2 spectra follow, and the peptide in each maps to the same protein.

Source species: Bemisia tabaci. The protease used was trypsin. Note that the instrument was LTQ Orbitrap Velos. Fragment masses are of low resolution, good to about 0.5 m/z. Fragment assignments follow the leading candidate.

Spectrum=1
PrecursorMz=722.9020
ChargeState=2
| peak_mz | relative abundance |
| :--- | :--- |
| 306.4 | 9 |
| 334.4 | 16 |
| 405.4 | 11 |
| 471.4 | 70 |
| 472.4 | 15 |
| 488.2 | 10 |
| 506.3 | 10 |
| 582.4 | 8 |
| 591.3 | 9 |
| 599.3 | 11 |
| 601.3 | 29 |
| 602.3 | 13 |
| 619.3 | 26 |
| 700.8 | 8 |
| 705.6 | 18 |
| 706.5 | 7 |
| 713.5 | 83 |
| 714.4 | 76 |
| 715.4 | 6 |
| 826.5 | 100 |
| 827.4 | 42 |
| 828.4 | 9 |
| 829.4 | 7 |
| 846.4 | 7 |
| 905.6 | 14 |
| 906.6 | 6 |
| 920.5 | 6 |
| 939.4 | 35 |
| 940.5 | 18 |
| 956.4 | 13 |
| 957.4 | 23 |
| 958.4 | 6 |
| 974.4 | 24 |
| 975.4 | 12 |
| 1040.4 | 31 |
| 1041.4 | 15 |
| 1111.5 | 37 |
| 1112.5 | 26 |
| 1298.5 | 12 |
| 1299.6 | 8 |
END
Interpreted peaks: y4 = 471.4; y4+i = 472.4; b4-H2O = 488.2; b4 = 506.3; y5-NH3 = 582.4; a5 = 591.3; y5 = 599.3; b5-H2O = 601.3; b5-H2O+i = 602.3; b5 = 619.3; y6 = 713.5; y7 = 826.5; y7+i = 827.4; b7 = 846.4; y8 = 939.4; y8+i = 940.5; b8-H2O = 956.4; b8-NH3 = 957.4; b8-NH3+i = 958.4; b8 = 974.4; b8+i = 975.4; y9 = 1040.4; y9+i = 1041.4; y10 = 1111.5; y10+i = 1112.5; b11 = 1298.5; b11+i = 1299.6
Possible peptides:
#1 WFATIINQPQVK (confidence 99%)

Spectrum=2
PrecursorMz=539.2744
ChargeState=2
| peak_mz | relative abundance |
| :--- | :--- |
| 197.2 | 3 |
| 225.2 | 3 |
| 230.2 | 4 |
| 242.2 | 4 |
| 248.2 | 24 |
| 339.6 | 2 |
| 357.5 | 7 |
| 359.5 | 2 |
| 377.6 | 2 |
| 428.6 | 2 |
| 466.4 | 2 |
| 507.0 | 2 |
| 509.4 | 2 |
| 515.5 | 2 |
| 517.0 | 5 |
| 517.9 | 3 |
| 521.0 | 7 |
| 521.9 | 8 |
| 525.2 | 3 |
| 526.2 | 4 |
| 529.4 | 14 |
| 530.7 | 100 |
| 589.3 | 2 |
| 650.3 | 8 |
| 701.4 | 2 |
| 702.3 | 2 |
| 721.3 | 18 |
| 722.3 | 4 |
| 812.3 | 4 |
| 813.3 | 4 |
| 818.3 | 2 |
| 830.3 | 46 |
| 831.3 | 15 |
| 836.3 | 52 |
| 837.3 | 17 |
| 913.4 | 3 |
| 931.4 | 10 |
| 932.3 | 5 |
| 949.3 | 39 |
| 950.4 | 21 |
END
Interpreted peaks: b2-NH3 = 225.2; y2-H2O = 230.2; b2 = 242.2; y2 = 248.2; b5-H2O = 525.2; b5-NH3 = 526.2; p-H2O^2 = 530.7; y6 = 650.3; b7 = 701.4; y7 = 721.3; y7+i = 722.3; b8-H2O = 812.3; b8-NH3 = 813.3; y8-H2O = 818.3; b8 = 830.3; b8+i = 831.3; y8 = 836.3; y8+i = 837.3; b9-H2O = 913.4; b9 = 931.4; y9 = 949.3; y9+i = 950.4
Possible peptides:
#1 KLDADSAETK (confidence 99%)

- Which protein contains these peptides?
  Elongation factor 1-gamma (BEMITA_LOCUS7125, A0A9P0ABE7).

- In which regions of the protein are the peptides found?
  WFATIINQPQVK (187-198), KLDADSAETK (381-390).

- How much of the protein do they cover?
  Of the 416 residues in the protein, the peptides cover 22, or 5%.